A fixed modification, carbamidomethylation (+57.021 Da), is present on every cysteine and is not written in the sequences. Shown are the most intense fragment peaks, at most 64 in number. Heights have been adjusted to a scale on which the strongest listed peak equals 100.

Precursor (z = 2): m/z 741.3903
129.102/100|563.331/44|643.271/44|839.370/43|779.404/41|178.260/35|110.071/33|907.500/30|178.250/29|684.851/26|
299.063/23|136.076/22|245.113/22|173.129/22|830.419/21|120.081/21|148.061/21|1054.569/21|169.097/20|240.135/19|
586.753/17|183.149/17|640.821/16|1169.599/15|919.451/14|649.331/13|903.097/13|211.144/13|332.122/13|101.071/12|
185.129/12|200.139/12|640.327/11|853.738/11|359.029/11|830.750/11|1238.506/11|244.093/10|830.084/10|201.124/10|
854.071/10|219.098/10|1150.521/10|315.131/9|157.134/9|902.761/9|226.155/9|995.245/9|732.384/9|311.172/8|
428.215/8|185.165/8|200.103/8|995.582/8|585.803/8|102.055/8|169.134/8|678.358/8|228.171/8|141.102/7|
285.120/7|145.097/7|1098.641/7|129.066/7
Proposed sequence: IAQDFKTDLRFQ, probability 99%
Modified residues: none; Chemical formula: C67H104N18O20; Theoretical neutral mass: 1480.7674 Da; Mass error: -0.9 ppm; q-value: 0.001; Order not shown by the fragments: L9-Q12
Explained peaks: immonium Q (101.07); immonium F (120.08); y1-H2O (129.07); a2 (157.13); b2 (185.13); internal AQD (315.13); b4 (428.22); y4 (563.33); y10-H2O 2+ (640.33); y10-NH3 2+ (640.82); y10 2+ (649.33); y5 (678.36); y11 2+ (684.85); precursor-H2O 2+ (732.38); y6 (779.40); y7 (907.50); b8 (919.45); y8 (1054.57); y9 (1169.60)

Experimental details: Species: Homo sapiens. Sample conditions: material: cell lysate affinity pull-down; extract: anti-HA pull-down. Digest: Glu-C. The spectra come from Orbitrap Fusion Lumos, and fragmentation was by HCD.